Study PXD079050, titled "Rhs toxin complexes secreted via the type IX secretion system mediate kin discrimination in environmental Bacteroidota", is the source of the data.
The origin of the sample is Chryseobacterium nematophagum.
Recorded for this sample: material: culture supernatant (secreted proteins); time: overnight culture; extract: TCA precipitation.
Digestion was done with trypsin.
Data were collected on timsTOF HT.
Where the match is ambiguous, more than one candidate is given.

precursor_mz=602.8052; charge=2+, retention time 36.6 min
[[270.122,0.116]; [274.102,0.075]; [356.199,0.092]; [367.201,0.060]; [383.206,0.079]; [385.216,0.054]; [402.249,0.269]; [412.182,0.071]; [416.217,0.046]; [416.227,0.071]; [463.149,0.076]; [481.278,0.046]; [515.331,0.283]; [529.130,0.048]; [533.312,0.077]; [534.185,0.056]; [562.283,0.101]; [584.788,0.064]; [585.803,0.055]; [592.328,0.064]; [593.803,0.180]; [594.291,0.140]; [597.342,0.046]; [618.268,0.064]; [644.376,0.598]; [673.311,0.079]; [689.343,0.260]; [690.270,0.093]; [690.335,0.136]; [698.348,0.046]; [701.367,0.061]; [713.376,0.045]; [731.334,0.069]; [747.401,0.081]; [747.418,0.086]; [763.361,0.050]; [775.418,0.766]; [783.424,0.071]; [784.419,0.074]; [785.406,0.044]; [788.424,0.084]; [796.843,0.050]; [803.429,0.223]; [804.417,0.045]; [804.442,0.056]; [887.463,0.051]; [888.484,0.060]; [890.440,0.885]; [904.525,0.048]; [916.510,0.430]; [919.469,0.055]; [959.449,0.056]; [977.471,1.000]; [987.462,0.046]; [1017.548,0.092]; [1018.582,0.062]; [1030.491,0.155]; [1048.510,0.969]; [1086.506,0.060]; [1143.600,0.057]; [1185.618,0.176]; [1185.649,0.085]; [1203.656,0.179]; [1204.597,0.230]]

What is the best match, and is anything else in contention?
  GVASDMEINLR	secure

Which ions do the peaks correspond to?
402.249 is y3 +NLR | 515.331 is y4 +I | 644.376 is y5 +E | 775.418 is y6 +M | 890.440 is y7 +D | 977.471 is y8 +S | 1048.510 is y9 +A | 690.270 is b7 | 1030.491 is b10 +INL | 385.216 is y3-NH3 | 959.449 is y8-H2O | 412.182 is b5-H2O | 593.803 is prec-H2O^2+ | 594.291 is prec-NH3^2+ | 1204.597 is prec | 274.102 is int. ASD | 463.149 is int. SDME

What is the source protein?
ATP-dependent Clp protease proteolytic subunit (clpP, A0A3M7THA3), residues 162 to 172.